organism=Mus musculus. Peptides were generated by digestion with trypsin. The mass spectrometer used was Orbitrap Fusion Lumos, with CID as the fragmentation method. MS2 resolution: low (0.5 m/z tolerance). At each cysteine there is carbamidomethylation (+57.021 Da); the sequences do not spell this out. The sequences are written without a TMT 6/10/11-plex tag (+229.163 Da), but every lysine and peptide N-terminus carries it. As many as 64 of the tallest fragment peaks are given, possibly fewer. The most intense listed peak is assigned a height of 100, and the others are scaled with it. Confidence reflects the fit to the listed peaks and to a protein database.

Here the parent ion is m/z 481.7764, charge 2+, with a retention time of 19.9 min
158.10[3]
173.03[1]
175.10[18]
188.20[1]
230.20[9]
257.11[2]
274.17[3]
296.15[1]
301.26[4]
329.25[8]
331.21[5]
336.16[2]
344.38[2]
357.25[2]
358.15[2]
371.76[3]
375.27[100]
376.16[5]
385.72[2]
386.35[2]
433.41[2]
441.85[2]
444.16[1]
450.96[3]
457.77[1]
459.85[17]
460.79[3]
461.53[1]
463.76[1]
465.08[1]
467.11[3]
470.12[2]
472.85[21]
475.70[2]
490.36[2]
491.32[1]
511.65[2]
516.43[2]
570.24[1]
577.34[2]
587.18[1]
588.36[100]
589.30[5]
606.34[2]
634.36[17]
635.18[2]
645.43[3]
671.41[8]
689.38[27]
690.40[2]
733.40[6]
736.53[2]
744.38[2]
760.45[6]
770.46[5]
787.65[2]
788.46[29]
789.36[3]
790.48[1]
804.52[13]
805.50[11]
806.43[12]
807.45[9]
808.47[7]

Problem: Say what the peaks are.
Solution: 175.10: y1, 274.17: y2, 375.27: y3, 490.36: y4, 577.34: y5, 634.36: y6, 329.25: b1, 588.36: b4, 689.38: b5, 788.46: b6, 158.10: y1-NH3, 357.25: y3-H2O, 671.41: b5-H2O, 770.46: b6-H2O, 301.26: a1, 760.45: a6, 472.85: precursor-H2O 2+, 376.16: y3 iso1, 589.30: b4 iso1, 635.18: y6 iso1, 690.40: b5 iso1, 789.36: b6 iso1

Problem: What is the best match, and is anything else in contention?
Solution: {"VGSDTVR": 0.99}

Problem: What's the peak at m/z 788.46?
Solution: Identity of m/z 788.46: b6 - the first 6 residues (VGSDTV), charge 1+.

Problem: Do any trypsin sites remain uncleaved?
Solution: Missed sites: 0.

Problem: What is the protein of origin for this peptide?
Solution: Lysyl oxidase homolog 1 (Loxl1, P97873), residues 106 to 112.

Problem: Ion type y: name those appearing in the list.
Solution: y1, y2, y3, y4, y5 and y6.